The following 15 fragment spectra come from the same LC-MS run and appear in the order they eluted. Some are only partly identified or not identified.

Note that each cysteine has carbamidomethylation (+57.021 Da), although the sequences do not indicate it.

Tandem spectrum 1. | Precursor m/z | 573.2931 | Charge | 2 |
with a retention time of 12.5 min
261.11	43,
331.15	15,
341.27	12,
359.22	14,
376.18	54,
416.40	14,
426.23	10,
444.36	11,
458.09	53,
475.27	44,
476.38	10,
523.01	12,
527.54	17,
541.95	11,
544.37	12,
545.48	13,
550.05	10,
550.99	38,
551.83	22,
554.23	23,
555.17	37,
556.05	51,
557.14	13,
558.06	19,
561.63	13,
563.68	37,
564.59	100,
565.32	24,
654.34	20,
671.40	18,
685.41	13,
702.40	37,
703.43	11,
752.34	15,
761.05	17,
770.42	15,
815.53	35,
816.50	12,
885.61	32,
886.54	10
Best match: TN[Deamidated]NLQVVDNK - 75% or TNN[Deamidated]LQVVDNK - 25%
Same sequence; the site is what is uncertain.
Protein's organism: Trypanosoma brucei; Precursor neutral mass: 1144.572 Da
Marked peaks, assuming the first:
y2+	261.11
y3+	376.18
y4+	475.27
y6+	702.40
y7+	815.53
y9++	523.01
b3+	331.15
b4+	444.36
b6+	671.40
b7+	770.42
y3-NH3+	359.22
y6-NH3+	685.41
b4-H2O+	426.23
b5-H2O+	554.23
b6-NH3+	654.34
b7-H2O+	752.34
p-H2O++	564.59
y4+ 13C	476.38
y6+ 13C	703.43
y7+ 13C	816.50

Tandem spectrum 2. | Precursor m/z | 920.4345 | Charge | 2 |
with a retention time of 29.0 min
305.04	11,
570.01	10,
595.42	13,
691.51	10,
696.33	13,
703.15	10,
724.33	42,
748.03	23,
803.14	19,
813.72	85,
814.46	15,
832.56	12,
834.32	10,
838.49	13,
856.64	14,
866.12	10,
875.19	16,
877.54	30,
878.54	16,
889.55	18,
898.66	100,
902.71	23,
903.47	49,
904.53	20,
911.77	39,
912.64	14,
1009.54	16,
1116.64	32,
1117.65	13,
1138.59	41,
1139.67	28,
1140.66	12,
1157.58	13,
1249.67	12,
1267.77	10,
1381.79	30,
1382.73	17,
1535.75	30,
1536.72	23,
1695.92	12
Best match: TIMINEPQCNQALSAK + a sodium ion in place of a proton (+21.982 Da) (site open) - 40%
Precursor neutral mass: 1838.854 Da
Marked peaks:
y3+	305.04
y10+	1116.64
y11+	1267.77
y12+	1381.79
y12++	691.51
y13++	748.03
y14++	813.72
b6+	724.33
b13+	1535.75
y11-H2O+	1249.67
a6+	696.33
p-H2O++	911.77
y10+ 13C	1117.65
y12+ 13C	1382.73
b13+ 13C	1536.72

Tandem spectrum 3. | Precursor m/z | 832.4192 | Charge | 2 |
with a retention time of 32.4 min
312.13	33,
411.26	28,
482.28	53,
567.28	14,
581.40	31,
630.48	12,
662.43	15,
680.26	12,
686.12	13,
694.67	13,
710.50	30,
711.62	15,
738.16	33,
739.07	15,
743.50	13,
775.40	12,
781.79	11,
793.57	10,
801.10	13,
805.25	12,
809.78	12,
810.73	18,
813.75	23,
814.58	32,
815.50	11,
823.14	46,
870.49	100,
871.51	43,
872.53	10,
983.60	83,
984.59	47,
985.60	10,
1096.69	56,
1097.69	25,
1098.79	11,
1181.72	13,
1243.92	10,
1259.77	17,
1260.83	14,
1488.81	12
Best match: TSSQYLLCEVAVHR via the M+1 peak - 99%
PTMs: only the fixed ones; Cleavages seen: 13 of 13; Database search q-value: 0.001; Protein's organism: Trypanosoma brucei; Precursor neutral mass: 1662.824 Da (M+1 peak)
Marked peaks:
y2+	312.13
y3+	411.26
y4+	482.28
y5+	581.40
y6+	710.50
y7+	870.49
y8+	983.60
y9+	1096.69
y10+	1259.77
y10++	630.48
y11++	694.67
y12++	738.16
y13++	781.79
b5+	567.28
b6+	680.26
b7+	793.57
b10+	1181.72
b13+	1488.81
b6-H2O+	662.43
b7-H2O+	775.40
p-H2O++	823.14
y6+ 13C	711.62
y7+ 13C	871.51
y8+ 13C	984.59
y9+ 13C	1097.69
y10+ 13C	1260.83

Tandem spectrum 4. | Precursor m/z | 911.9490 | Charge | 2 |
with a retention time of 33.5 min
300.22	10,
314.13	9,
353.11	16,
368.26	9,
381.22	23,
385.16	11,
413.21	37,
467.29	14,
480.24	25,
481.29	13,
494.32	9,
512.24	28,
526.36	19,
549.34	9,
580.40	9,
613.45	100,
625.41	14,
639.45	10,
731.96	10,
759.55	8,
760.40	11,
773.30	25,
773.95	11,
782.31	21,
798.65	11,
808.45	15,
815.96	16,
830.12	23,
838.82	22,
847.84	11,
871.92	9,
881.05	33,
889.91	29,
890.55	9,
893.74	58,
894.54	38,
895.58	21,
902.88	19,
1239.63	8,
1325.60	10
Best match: VQVSGLSDETTWHTLK with a sodium ion in place of a proton (+21.982 Da); the site is not settled - 40%
Precursor neutral mass: 1821.883 Da
Marked peaks:
y10+	1239.63
y14++	798.65
b8+	808.45
b12+	1325.60
b13++	731.96
y4-H2O+	480.24
p-H2O++	902.88

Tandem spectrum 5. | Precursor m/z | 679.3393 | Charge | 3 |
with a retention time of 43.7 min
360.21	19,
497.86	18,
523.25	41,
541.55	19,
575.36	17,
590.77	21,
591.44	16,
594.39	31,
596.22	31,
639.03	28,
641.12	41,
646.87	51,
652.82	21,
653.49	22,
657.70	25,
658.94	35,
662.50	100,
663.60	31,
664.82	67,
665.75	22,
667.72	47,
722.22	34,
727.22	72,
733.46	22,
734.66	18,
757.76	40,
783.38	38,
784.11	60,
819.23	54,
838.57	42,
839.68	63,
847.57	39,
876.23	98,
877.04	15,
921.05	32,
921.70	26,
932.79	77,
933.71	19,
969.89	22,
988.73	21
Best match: ATINALQ[Deamidated]EISRDEAYANR - 90%
PTMs: deamidation on Q7; Cleavages seen: 13 of 17; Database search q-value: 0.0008; Protein's organism: Trypanosoma brucei; Precursor neutral mass: 2034.996 Da
Marked peaks:
y3+	360.21
y4+	523.25
y5+	594.39
y7+	838.57
y8++	497.86
y9++	541.55
y11++	662.50
y12++	727.22
y13++	783.38
y14++	819.23
y15++	876.23
y16++	932.79
b12++	657.70
b13++	722.22
b14++	757.76
y11-H2O++	653.49

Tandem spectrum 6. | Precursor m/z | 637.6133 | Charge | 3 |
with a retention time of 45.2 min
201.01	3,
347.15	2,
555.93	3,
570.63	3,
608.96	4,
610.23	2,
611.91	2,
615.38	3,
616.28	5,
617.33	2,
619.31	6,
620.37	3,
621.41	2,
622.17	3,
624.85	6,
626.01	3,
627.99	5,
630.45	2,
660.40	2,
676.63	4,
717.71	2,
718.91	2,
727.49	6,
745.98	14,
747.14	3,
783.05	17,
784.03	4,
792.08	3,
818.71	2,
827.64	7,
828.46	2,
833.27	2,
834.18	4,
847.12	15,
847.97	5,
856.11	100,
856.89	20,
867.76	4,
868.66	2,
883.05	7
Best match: SLGYGYVNFQNPADAEK and a calcium ion in place of two protons (+37.947 Da), position not fixed by the fragments - 40%
Precursor neutral mass: 1909.818 Da
Marked peaks:
y3+	347.15
y13++	745.98
y14++	827.64
y15++	856.11
b2+	201.01
b14++	783.05
b16++	883.05
y15-H2O++	847.12

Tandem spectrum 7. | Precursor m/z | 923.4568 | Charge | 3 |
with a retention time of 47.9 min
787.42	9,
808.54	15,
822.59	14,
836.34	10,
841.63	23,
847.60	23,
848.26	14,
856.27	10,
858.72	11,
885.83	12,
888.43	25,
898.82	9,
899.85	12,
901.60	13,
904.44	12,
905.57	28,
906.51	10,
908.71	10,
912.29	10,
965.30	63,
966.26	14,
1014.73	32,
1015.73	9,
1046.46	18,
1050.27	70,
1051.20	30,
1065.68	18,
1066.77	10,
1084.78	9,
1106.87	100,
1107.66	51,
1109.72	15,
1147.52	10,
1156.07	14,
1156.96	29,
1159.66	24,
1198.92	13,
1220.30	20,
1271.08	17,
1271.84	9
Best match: LNTQVIAVSCDSHFSHLAWVETPR via the M+1 peak - 60% or LNTQ[Deamidated]VIAVSCDSHFSHLAWVETPR - 10% or LN[Deamidated]TQVIAVSCDSHFSHLAWVETPR - 10%
Protein's organism: Trypanosoma brucei; Precursor neutral mass: 2767.349 Da (M+1 peak)
Marked peaks, assuming the first:
y6+	787.42
y16++	965.30
y17++	1014.73
y18++	1050.27
y19++	1106.87
y20++	1156.07
y21++	1220.30

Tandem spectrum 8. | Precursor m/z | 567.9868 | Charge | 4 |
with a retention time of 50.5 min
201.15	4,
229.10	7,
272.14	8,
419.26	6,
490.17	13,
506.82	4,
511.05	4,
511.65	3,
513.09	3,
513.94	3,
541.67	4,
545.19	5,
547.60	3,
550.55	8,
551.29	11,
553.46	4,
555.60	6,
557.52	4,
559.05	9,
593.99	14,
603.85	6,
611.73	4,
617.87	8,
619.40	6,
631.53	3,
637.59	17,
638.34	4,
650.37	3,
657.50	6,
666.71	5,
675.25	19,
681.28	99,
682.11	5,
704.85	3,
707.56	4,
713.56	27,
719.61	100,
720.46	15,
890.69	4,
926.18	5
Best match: IDMTSEDFDRCELEAFPR with a calcium ion in place of two protons (+37.947 Da); the site is not settled - 90%
Protein's organism: Trypanosoma brucei; Precursor neutral mass: 2267.918 Da
Marked peaks:
y2+	272.14
y3+	419.26
y4+	490.17
y5+	619.40
y15+++	637.59
y16+++	681.28
y17+++	719.61
b2+	229.10
b11++	704.85
a2+	201.15
y16-H2O+++ or y16-NH3+++	675.25
y17-H2O+++ or y17-NH3+++	713.56

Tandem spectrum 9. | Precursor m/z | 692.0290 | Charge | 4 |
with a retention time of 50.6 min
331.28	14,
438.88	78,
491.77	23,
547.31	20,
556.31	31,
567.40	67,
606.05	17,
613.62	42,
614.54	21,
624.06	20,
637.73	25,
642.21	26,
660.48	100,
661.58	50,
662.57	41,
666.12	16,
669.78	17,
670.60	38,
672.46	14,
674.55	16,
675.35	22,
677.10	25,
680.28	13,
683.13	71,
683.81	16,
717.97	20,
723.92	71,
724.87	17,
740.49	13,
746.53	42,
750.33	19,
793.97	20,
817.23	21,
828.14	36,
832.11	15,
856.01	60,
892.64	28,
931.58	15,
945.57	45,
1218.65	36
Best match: AEDALEEADEYGDWGAEPGFEDRR plus a calcium ion in place of two protons (+37.947 Da), site not determined - 40%
Precursor neutral mass: 2764.087 Da
Marked peaks:
y2+	331.28
y7++	438.88
y10++	567.40
y11++	660.48
y12++	717.97
y13++	746.53
y14++	828.14
y15++	892.64
y20+++	793.97
y22+++	856.01
b11++	637.73
b12++	666.12
b13++	723.92
b17++	945.57

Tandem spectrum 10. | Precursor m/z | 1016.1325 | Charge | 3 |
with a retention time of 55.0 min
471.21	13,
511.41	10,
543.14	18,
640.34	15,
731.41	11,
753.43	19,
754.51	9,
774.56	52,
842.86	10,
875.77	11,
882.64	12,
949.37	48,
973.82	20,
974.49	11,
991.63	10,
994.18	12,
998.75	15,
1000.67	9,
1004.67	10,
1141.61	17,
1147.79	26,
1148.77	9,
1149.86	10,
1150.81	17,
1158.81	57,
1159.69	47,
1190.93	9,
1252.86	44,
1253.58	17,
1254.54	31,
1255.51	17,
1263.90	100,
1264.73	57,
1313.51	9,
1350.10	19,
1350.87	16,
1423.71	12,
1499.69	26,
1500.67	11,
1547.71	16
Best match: SNFGDPLPSSFAQEPYFEEEIEAHRK and a sodium ion in place of a proton (+21.982 Da), position not fixed by the fragments - 40%
Precursor neutral mass: 3045.376 Da
Marked peaks:
y4+	511.41
y5+	640.34
y6+	753.43
y7+	882.64
y12+	1547.71
y12++	774.56
y19++	1158.81
y21++	1263.90
y21+++	842.86
y23++	1350.10
b7+	731.41
b14+	1499.69
b20++	1147.79
y21-H2O++	1254.54
a10+	974.49
y15++ or y24+++	949.37
y6+ 13C	754.51
b14+ 13C	1500.67

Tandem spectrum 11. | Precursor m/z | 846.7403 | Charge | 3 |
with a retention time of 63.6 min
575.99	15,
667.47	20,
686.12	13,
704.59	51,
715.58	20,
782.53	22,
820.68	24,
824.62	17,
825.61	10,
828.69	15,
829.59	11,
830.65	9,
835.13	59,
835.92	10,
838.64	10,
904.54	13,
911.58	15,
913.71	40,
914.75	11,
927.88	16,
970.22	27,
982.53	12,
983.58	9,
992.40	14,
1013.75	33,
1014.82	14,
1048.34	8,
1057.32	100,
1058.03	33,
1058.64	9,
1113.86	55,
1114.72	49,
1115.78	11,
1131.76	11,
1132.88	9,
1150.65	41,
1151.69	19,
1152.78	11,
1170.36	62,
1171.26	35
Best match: QALLSSLEGPLPCPAAEDESLYR, carrying a sodium ion in place of a proton (+21.982 Da) at an undetermined site - 90%
Protein's organism: Trypanosoma brucei; Precursor neutral mass: 2537.199 Da
Marked peaks:
y5+	667.47
y6+	782.53
y7+	911.58
y8+	982.53
y10+	1150.65
y10++	575.99
y12++	704.59
y16++	913.71
y17++	970.22
y18++	1013.75
y19++	1057.32
y20++	1113.86
y21++	1170.36
b11+	1131.76
b13-H2O++	686.12
b9-NH3+ or y16-H2O++	904.54
y8+ 13C	983.58
b11+ 13C	1132.88
y10+ 13C	1151.69

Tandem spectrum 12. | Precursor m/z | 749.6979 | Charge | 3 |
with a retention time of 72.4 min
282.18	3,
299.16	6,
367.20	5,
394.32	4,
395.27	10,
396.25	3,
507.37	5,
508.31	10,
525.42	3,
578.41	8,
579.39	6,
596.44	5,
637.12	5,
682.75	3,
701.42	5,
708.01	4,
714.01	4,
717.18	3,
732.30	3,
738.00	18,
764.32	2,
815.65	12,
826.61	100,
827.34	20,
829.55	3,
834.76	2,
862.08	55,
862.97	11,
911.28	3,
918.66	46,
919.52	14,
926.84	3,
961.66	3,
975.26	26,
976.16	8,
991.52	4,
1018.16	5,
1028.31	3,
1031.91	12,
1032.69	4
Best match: QGLLLAPPYPCAENPWGWR with a sodium ion in place of a proton (+21.982 Da) (unlocalised) - 40%
Precursor neutral mass: 2246.072 Da
Marked peaks:
y5+	701.42
y6+	815.65
y13++	826.61
y14++	862.08
y15++	918.66
y16++	975.26
y17++	1031.91
b3+	299.16
b5+	525.42
b6+	596.44
b13++	717.18
b3-NH3+	282.18
b4-H2O+	394.32
b4-NH3+	395.27
b5-H2O+	507.37
b5-NH3+	508.31
b6-H2O+	578.41
b13-H2O++	708.01
b4-NH3+ 13C	396.25

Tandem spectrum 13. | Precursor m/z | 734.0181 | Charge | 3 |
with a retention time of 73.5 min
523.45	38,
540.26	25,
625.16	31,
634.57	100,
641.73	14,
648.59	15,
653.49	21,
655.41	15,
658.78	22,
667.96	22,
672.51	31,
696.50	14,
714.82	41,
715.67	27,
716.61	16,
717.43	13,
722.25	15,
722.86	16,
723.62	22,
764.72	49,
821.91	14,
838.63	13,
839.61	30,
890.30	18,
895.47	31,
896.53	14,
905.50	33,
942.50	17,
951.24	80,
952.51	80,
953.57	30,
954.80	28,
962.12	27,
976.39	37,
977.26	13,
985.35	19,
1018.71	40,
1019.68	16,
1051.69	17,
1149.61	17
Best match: ACFN[Deamidated]GQLLLMVGGDAETFQK - 75% or ACFNGQ[Deamidated]LLLMVGGDAETFQK - 5%
Same sequence; the site is what is uncertain.
Precursor neutral mass: 2199.032 Da
Marked peaks, assuming the first:
y4+	523.45
y8+	895.47
y9+	952.51
y10+	1051.69
y12++	648.59
y18++	985.35
b8+	905.50
b10+	1149.61
b11++	625.16
b12++	653.49
b16++	839.61
b17++	890.30
b19-H2O++ or b9+	1018.71
y8+ 13C	896.53
y9+ 13C	953.57

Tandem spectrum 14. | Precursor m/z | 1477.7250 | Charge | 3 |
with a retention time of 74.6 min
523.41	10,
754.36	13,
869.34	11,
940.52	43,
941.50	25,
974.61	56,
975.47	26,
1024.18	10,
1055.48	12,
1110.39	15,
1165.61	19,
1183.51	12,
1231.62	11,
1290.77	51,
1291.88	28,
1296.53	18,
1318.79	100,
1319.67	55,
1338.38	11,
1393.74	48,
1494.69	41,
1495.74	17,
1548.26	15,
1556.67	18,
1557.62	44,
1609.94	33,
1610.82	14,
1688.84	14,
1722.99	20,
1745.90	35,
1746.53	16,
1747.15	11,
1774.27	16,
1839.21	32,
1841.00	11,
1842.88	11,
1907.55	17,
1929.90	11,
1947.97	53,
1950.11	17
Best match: RMSLESGILMSIPPVNDELEVGDPLKDTPIQDADEATYDR via the M+1 peak - 80% or RMSLESGILMSIPPVN[Deamidated]DELEVGDPLKDTPIQDADEATYDR - 10%
Deamidation and a 13C precursor both add about 1 Da.
Protein's organism: Trypanosoma brucei; Precursor neutral mass: 4430.153 Da (M+1 peak)
Marked peaks, assuming the first:
y6+	754.36
y8+	940.52
y9+	1055.48
y10+	1183.51
y11+	1296.53
y12+	1393.74
y13+	1494.69
y14+	1609.94
y17+	1947.97
y17++	974.61
y20++	1110.39
y28++	1556.67
y35++	1907.55
b12+	1318.79
b17+	1841.00
b24++	1290.77
b31++	1688.84
b32++	1745.90
b34++	1839.21
b25-H2O++	1338.38
y7+ or y15++	869.34
y10-H2O+ or y21-H2O++	1165.61
y8+ 13C	941.50
b12+ 13C	1319.67
y13+ 13C	1495.74
y14+ 13C	1610.82

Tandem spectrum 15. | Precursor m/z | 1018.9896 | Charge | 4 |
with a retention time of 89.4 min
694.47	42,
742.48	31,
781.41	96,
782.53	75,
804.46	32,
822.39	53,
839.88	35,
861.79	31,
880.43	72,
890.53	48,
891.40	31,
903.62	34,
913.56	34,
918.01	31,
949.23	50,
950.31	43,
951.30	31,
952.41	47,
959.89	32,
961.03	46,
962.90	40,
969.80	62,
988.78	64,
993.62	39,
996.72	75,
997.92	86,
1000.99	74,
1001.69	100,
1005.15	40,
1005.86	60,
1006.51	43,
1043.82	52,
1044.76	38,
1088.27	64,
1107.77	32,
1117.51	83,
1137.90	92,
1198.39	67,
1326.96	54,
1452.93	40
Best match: none found
Precursor neutral mass: 4071.929 Da

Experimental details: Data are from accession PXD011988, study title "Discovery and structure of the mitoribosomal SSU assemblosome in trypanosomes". This sample is of Trypanosoma brucei brucei TREU927 origin. Conditions of this sample: strain: TREU927; material: affinity-purified mitoribosomal small subunit assembly intermediate. Digest: trypsin. Acquired on LTQ Orbitrap Elite. The fragment scans are low resolution (about ±0.5 m/z).